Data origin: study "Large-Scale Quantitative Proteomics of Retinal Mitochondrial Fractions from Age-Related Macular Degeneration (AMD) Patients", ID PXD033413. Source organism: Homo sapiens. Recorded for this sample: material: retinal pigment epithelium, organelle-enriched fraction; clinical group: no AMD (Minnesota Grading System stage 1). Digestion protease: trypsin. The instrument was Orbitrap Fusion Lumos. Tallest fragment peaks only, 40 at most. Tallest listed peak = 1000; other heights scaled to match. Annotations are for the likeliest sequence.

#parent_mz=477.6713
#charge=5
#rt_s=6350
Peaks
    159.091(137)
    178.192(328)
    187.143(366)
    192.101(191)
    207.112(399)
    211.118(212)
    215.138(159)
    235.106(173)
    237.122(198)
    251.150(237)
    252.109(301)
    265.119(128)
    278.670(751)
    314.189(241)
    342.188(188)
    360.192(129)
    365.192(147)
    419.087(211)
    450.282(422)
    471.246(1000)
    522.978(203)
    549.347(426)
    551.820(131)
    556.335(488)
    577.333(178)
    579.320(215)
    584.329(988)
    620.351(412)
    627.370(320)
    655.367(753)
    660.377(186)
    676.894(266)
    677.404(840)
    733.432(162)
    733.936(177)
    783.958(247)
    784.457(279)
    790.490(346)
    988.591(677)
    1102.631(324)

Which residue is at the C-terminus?
The residue is lysine (K).

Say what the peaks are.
[(159.09, "Imm-W"), (187.14, "internal TL-CO"), (207.11, "internal AY-CO"), (211.12, "b(2)-NH3"), (215.14, "internal TL"), (235.11, "internal AY"), (237.12, "internal YT-CO"), (251.15, "internal LH"), (252.11, "internal HN"), (265.12, "internal YT"), (365.19, "internal LHN"), (450.28, "y(3)"), (471.25, "b(4)"), (522.98, "y(13)(3+)"), (549.35, "y(4)"), (551.82, "y(9)(2+)"), (556.34, "a(5)"), (577.33, "y(14)(3+)"), (584.33, "b(5)"), (620.35, "y(10)(2+)"), (627.37, "a(6)"), (655.37, "b(6)"), (660.38, "y(5)-NH3"), (676.89, "y(11)(2+)"), (677.40, "y(5)"), (733.43, "y(12)(2+)"), (733.94, "y(12)(2+) iso1"), (783.96, "y(13)(2+)"), (784.46, "y(13)(2+) iso1"), (790.49, "y(6)"), (988.59, "y(8)"), (1102.63, "y(9)")]

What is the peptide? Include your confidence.
ARWGLAYTLLHNPTLQVFRK
Posterior probability: 99%
Next best: none found